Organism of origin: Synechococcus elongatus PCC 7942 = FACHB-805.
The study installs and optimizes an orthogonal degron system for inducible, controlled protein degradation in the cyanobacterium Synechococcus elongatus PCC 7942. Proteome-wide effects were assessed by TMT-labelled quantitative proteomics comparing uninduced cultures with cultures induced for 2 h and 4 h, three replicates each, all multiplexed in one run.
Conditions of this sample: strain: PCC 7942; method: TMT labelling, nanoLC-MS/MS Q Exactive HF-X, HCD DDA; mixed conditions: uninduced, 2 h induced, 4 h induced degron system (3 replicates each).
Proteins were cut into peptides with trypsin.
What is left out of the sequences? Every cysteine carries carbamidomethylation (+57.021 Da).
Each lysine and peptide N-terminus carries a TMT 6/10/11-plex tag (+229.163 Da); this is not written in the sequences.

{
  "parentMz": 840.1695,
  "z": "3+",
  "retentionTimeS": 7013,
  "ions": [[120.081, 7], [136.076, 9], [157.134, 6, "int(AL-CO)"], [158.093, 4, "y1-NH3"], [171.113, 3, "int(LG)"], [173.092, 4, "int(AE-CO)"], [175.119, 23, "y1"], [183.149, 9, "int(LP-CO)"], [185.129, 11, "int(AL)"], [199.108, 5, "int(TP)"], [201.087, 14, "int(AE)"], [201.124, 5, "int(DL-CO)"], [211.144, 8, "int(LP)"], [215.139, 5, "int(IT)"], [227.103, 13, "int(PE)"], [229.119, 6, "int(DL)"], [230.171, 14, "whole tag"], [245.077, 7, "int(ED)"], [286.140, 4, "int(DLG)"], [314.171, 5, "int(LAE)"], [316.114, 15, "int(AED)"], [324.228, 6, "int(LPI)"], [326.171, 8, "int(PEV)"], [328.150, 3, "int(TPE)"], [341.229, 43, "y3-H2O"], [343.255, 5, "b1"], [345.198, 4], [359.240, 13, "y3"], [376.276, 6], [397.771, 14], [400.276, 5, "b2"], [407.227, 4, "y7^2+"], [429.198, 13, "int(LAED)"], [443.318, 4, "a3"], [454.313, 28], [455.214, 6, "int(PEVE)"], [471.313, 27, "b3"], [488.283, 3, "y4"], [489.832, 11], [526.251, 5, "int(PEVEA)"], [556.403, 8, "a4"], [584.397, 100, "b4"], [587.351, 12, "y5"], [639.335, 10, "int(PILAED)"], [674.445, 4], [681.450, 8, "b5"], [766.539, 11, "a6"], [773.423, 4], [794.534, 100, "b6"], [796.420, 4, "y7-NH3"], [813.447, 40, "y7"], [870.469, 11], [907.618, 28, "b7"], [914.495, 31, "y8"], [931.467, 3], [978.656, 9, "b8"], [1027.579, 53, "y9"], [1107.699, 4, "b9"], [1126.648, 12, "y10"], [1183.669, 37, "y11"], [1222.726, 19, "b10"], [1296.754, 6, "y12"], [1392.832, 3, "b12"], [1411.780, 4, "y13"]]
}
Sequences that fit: {"LGALPILAEDLGVITPEVEALR": "90%"}
PTMs: only the fixed ones
Mass error: +9.8 ppm
Matched intensity: 89%
Organism: Synechococcus elongatus
Observed mass: 2517.487 Da
Residues whose order the peaks leave open: P16-E17, A20-L21